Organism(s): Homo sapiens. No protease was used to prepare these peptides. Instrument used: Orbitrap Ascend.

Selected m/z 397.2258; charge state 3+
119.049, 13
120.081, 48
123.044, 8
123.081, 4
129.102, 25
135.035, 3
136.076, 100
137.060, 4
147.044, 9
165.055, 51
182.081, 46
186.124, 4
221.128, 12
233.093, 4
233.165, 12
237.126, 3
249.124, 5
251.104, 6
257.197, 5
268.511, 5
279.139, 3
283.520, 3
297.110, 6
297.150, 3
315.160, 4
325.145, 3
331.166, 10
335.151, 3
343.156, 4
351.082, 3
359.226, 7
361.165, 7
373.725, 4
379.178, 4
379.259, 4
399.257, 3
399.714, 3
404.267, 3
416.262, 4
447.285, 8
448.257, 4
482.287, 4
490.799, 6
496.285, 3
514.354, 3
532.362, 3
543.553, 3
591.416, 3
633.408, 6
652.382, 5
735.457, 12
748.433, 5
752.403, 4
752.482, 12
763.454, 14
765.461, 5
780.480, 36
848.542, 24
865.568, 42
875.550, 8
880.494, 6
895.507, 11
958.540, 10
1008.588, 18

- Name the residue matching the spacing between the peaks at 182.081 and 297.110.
  The observed gap, 115.029, agrees with the residue mass of aspartate (D), 115.027.

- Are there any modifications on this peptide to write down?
  No modification to report.

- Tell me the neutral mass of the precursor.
  1188.656 Da [(m/z − 1.00728) × 3].

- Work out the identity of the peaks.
  m/z 182.081: y1 +Y
m/z 297.110: y2 +D
m/z 257.197: b2 +KK
m/z 129.102: b2++
m/z 532.362: b4 +KF
m/z 633.408: b5 +T
m/z 780.480: b6 +F
m/z 447.285: b7++ +I
m/z 1008.588: b8 +D
m/z 514.354: b4-H2O
m/z 763.454: b6-NH3
m/z 875.550: b7-H2O
m/z 496.285: b8-NH3++
m/z 752.482: a6
m/z 221.128: int FT-CO
m/z 249.124: int FT
m/z 404.267: int KKF
m/z 120.081: immonium F
m/z 136.076: immonium Y

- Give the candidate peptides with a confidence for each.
  KKKFTFIDY - almost certain

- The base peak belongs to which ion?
  The peak at m/z 136.076 is immonium Y: the immonium ion of tyrosine.

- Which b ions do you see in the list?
  b2, b4, b5, b6, b7 and b8.

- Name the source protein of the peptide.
  Ankyrin repeat domain-containing protein 22 (ANKRD22, Q5VYY1), residues 82 to 90.

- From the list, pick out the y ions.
  y1 and y2.